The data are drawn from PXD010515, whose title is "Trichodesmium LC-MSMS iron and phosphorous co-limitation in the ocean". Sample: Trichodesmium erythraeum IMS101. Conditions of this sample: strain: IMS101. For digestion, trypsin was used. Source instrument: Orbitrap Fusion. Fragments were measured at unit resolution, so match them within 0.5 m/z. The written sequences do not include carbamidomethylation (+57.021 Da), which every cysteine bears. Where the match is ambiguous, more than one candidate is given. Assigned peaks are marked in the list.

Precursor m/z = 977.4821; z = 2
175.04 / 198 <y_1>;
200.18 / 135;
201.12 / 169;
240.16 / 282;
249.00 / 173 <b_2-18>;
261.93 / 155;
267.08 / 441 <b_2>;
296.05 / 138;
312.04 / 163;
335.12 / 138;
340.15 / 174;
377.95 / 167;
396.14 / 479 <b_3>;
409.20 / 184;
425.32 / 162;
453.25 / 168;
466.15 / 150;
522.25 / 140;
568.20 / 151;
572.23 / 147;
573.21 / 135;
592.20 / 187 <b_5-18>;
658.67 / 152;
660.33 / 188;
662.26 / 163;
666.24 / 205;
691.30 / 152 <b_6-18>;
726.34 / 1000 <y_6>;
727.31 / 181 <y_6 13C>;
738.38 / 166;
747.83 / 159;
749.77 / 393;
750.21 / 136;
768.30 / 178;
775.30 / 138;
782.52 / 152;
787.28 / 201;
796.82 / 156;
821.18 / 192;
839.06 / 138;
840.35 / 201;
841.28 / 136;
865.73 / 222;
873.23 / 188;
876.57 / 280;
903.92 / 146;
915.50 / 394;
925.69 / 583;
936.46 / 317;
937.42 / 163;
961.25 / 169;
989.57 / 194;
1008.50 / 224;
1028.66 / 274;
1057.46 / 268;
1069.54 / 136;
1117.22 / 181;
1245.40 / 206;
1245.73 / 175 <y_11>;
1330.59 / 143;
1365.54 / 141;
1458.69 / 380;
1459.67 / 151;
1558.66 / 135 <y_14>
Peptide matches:
1. EHEITVFSVADPELPDR - 90%
Elemental formula: C86H132N22O30; Calculated monoisotopic mass: 1952.9480 Da; Precursor error: +0.9 ppm; Explained intensity: 23%; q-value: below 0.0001; Protein match: Glycosyl transferase, group 1 (Tery_3818, Q10Y12); Protein positions: 35-51; Species: Trichodesmium erythraeum; Residues the ladder does not order: E1-H2, I4-V6, F7-D11, P12-D16